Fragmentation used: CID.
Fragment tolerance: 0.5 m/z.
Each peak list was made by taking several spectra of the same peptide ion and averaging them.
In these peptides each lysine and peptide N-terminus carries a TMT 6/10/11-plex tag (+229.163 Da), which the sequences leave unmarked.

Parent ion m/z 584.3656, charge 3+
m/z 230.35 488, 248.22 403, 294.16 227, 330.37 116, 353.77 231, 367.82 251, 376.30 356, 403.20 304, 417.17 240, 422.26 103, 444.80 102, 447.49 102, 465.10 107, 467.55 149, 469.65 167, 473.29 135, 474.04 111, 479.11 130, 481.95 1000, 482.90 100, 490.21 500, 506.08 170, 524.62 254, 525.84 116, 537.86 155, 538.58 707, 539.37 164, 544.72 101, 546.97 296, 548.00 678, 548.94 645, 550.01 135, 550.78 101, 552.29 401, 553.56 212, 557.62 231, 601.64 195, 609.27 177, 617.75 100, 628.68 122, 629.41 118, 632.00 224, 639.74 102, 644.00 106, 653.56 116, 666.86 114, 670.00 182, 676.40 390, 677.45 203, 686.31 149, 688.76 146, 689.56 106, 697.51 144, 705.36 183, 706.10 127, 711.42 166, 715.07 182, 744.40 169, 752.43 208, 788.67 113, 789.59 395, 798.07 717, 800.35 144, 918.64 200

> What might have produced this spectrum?
KFVELWNK - near certain

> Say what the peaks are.
b(2)++ 367.82, y(1) 376.30, b(4)++ 481.95, y(2) 490.21, b(5)++ 538.58, y(3) 676.40, y(3) iso1 677.45, b(7)++ 688.76, y(4) 789.59, y(5) 918.64

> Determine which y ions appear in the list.
y1, y2, y3, y4 and y5.